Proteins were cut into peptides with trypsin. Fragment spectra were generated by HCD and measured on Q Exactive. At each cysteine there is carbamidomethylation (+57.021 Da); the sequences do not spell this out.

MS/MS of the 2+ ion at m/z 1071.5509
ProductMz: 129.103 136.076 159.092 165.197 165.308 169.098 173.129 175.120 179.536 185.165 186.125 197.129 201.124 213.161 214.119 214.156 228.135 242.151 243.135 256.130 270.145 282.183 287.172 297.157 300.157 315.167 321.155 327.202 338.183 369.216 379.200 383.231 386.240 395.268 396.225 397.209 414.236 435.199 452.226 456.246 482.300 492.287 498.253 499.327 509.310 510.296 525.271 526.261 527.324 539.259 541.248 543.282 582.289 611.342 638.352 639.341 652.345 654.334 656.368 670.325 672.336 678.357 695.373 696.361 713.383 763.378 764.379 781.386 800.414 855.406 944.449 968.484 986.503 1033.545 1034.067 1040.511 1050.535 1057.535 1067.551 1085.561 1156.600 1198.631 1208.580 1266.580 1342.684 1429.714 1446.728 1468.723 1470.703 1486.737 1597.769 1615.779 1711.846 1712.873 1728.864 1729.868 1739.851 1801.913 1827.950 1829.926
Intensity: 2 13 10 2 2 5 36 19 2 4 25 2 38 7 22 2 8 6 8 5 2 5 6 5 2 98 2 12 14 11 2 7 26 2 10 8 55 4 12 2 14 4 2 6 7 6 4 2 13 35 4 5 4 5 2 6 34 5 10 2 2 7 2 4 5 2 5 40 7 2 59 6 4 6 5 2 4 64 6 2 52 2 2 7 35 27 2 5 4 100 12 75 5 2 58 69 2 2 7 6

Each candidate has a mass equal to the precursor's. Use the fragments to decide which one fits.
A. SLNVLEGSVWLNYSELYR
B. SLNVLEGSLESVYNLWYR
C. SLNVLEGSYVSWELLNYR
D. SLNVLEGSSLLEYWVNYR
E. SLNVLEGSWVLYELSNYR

Best fit: E

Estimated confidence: near certain
What each peak is: 175.12 (y(1)); 338.18 (y(2)); 452.23 (y(3)); 539.26 (y(4)); 652.35 (y(5)); 781.39 (y(6)); 944.45 (y(7)); 1057.54 (y(8)); 1156.60 (y(9)); 1342.68 (y(10)); 1429.71 (y(11)); 1486.74 (y(12)); 1615.78 (y(13)); 1728.86 (y(14)); 201.12 (b(2)); 315.17 (b(3)); 414.24 (b(4)); 527.32 (b(5)); 656.37 (b(6)); 713.38 (b(7)); 800.41 (b(8)); 986.50 (b(9)); 1085.56 (b(10)); 321.16 (y(2)-17); 435.20 (y(3)-17); 763.38 (y(6)-18); 1040.51 (y(8)-17); 1468.72 (y(12)-18); 1597.77 (y(13)-18); 1711.85 (y(14)-17); 297.16 (b(3)-18); 396.23 (b(4)-18); 397.21 (b(4)-17); 509.31 (b(5)-18); 510.30 (b(5)-17); 638.35 (b(6)-18); 639.34 (b(6)-17); 695.37 (b(7)-18); 696.36 (b(7)-17); 968.48 (b(9)-18); 1067.55 (b(10)-18); 173.13 (a(2)); 287.17 (a(3)); 386.24 (a(4)); 499.33 (a(5)); 185.17 (int. VL-28); 186.13 (int. NV-28); 213.16 (int. VL); 214.12 (int. NV); 228.14 (int. LN); 243.14 (int. LE); 300.16 (int. LEG); 327.20 (int. LNV); 456.25 (int. NVLE); 136.08 (Y immonium); 159.09 (W immonium); 1729.87 (y(14) M+1)